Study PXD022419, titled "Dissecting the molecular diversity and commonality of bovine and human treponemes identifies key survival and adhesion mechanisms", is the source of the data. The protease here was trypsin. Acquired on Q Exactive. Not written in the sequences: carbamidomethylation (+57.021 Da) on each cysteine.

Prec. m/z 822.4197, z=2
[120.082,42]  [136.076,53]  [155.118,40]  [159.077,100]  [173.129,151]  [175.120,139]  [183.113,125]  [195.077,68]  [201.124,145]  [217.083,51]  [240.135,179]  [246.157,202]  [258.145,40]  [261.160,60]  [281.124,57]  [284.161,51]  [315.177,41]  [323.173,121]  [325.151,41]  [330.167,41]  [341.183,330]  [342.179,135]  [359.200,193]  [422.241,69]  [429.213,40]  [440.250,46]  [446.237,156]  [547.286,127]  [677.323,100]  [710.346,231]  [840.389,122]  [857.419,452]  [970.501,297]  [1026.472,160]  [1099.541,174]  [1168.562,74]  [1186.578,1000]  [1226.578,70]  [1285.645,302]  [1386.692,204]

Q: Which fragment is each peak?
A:
120.082,Imm-F
136.076,Imm-Y
159.077,b2
173.129,internal-TV-CO
175.120,y1
183.113,internal-TV-H2O
201.124,internal-TV
217.083,internal-SE
240.135,b3-H2O
258.145,b3
261.160,internal-IF
330.167,internal-SEI
341.183,b4-H2O
342.179,y3-NH3
429.213,y7 2+
440.250,b5-H2O
446.237,y4
547.286,y5
710.346,y6
840.389,y7-NH3
857.419,y7
970.501,y8
1099.541,y9
1168.562,y10-H2O
1186.578,y10
1285.645,b12
1386.692,y12

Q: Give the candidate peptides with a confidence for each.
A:
  GTVTVSEIFYTSPSR, 0.99

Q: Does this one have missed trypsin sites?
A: It has none.

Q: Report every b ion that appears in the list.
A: b2, b3 and b12.